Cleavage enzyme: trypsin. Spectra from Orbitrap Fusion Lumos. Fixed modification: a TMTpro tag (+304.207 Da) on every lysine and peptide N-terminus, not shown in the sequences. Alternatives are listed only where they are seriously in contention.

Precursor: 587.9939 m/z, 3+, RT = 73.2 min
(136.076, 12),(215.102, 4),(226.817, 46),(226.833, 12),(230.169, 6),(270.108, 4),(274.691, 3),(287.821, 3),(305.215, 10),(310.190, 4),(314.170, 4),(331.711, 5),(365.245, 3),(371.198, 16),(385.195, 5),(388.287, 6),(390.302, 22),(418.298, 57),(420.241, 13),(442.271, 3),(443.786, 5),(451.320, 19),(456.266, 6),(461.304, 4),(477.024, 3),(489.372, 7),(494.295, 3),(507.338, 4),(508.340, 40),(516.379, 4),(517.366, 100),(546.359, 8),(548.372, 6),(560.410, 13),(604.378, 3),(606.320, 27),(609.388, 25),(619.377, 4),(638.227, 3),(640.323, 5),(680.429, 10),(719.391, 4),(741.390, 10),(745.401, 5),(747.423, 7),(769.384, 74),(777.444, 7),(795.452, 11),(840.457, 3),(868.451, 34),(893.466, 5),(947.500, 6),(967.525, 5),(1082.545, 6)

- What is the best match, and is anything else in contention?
  DWYVVDATGK
Probability: 99%

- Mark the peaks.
  136.076 immonium Y
215.102 internal-VD
305.215 intact tag
314.170 internal-VVD
331.711 y4-H2O++
420.241 b1
451.320 y1
508.340 y2
606.320 b2
609.388 y3
680.429 y4
741.390 a3
769.384 b3
777.444 y5-H2O
795.452 y5
840.457 a4
868.451 b4
967.525 b5
1082.545 b6